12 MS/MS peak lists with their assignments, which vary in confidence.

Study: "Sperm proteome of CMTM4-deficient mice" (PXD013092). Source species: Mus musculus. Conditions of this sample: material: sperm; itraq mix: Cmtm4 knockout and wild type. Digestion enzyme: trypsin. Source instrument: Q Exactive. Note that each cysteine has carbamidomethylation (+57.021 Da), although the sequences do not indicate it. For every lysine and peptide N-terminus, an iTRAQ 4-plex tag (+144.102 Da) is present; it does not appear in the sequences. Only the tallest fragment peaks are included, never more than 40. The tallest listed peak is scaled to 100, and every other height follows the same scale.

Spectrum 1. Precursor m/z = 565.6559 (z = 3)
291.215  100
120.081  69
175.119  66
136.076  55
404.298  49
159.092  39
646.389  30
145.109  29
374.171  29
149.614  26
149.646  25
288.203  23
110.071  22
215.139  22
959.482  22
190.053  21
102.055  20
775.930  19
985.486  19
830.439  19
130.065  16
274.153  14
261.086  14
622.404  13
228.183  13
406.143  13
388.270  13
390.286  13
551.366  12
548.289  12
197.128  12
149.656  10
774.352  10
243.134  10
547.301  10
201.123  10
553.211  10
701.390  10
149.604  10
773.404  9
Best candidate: no confident match

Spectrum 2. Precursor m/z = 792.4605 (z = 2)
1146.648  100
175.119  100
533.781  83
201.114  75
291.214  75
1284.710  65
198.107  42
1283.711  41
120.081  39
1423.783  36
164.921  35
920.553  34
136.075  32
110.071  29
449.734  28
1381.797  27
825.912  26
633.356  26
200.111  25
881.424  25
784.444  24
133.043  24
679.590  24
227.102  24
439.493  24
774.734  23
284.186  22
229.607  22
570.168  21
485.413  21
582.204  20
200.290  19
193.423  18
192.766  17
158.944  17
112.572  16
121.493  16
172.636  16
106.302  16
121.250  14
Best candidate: unknown

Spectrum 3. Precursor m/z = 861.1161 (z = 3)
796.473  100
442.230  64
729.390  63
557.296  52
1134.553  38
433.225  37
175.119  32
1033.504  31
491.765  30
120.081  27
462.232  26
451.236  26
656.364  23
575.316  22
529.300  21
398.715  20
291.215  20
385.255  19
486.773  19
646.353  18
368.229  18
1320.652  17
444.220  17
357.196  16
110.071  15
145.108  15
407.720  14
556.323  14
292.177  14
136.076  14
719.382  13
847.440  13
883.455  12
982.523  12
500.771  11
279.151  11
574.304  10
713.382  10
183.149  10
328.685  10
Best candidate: FQHVGTSVFLSVTGEQYGNPIR as its M+1 isotope
P(correct): 90%
Theoretical neutral mass: 2579.3254 Da; Share of listed intensity explained: 65%; Residues the ladder does not order: Q2-H3, S11-V12, G14-E15, G18-N19, P20-I21
Peak annotations:
m/z 442.230: b7-H2O++
m/z 557.296: b3
m/z 1134.553: y10
m/z 175.119: y1
m/z 1033.504: y9
m/z 491.765: b8-H2O++
m/z 120.081: immonium F
m/z 451.236: b7++
m/z 656.364: b4
m/z 529.300: a3
m/z 398.715: b6-H2O++
m/z 385.255: y3
m/z 368.229: y3-NH3
m/z 1320.652: y12
m/z 357.196: b5++
m/z 110.071: immonium H
m/z 145.108: tag ion
m/z 407.720: b6++
m/z 556.323: y5
m/z 292.177: b1
m/z 136.076: immonium Y
m/z 719.382: y6
m/z 847.440: y7
m/z 883.455: b7-H2O
m/z 982.523: b8-H2O
m/z 500.771: b8++
m/z 279.151: b3++
m/z 574.304: b9++
m/z 713.382: b5
m/z 328.685: b4++

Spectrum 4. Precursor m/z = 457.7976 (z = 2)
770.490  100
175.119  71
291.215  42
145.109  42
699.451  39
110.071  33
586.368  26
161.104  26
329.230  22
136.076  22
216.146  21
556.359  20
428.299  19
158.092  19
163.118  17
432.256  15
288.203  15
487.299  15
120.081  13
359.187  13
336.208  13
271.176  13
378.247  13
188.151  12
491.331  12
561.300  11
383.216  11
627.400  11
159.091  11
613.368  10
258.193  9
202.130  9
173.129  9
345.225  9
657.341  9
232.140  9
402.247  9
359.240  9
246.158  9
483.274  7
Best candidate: ALVQALR
P(correct): 90%
Theoretical neutral mass: 913.5831 Da; Precursor mass error: -2.7 ppm; Share of listed intensity explained: 44%; Residues the ladder does not order: none
Peak annotations:
m/z 175.119: y1
m/z 145.109: tag ion
m/z 699.451: y6
m/z 586.368: y5
m/z 329.230: b2
m/z 216.146: b1
m/z 556.359: b4
m/z 428.299: b3
m/z 158.092: y1-NH3
m/z 288.203: y2
m/z 487.299: y4
m/z 271.176: y2-NH3
m/z 188.151: a1
m/z 627.400: b5
m/z 359.240: y3

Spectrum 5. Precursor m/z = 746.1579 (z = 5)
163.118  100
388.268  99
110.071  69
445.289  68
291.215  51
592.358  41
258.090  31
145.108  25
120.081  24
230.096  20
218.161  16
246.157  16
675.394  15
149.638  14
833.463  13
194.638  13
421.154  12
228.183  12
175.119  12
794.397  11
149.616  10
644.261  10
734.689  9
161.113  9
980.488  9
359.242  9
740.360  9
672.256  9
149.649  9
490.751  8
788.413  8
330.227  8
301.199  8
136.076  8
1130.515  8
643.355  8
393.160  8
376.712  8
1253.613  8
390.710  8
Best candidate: unidentified

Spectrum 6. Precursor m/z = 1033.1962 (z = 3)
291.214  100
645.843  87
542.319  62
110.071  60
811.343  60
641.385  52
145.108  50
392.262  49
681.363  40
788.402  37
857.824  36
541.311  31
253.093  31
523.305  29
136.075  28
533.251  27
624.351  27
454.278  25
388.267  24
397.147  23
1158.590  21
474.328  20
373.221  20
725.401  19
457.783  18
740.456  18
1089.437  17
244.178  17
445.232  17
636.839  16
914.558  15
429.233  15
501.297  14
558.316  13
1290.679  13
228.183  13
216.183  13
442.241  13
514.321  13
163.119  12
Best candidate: unidentified

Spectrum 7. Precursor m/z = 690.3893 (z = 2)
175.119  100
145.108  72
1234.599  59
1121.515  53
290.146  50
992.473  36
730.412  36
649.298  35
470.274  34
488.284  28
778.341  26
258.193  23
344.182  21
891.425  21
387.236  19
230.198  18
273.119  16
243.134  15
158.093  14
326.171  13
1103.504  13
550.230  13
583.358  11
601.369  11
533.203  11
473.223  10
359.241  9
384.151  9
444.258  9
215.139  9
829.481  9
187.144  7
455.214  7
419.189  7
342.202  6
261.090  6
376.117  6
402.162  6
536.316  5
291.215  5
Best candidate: WTEGLISASK
P(correct): 40%
Could also be: LETVSEEKR as its M+1 isotope 5%; another sequence or form 55%
The evidence is split between these peptides.
Peak annotations, assuming the first:
m/z 145.108: tag ion
m/z 536.316: y4
m/z 291.215: y1

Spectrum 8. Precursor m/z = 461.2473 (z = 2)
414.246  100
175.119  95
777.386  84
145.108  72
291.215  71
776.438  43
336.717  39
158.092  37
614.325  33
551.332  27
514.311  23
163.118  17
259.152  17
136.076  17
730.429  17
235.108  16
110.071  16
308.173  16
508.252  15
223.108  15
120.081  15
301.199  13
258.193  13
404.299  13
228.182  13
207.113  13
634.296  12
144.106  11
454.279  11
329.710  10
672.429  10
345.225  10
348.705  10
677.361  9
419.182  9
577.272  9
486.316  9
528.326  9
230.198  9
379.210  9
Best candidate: not identified

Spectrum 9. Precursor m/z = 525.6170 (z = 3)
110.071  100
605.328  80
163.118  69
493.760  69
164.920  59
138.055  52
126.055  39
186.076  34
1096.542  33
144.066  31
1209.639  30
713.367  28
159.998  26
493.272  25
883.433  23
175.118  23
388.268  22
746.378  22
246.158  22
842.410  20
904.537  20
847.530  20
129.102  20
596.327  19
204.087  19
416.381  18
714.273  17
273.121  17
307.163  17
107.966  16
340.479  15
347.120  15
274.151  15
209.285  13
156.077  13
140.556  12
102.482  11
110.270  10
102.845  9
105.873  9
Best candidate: none found

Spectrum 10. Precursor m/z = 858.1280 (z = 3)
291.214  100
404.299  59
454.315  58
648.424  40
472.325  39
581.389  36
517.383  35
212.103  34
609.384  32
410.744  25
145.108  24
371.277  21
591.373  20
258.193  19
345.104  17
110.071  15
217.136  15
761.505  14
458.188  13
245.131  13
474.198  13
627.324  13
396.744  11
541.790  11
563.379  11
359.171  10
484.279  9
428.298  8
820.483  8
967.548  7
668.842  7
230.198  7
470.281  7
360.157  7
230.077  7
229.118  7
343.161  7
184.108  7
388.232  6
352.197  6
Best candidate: no peptide assigned

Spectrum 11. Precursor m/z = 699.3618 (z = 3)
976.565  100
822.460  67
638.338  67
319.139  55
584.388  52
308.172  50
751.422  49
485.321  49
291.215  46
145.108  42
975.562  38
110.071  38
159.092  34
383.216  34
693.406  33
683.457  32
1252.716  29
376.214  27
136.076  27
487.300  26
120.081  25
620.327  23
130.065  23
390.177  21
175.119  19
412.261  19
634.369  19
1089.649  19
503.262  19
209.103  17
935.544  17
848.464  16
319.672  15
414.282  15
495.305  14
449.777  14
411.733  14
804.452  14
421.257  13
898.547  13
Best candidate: unknown

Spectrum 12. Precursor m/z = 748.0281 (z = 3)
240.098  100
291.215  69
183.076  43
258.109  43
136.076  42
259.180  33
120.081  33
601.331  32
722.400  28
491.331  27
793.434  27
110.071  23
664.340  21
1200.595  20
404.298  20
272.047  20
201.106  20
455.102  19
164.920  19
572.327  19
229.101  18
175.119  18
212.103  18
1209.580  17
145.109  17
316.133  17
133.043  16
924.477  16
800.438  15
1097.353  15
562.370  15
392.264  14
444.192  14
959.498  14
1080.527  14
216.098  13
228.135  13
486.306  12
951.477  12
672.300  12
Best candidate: none found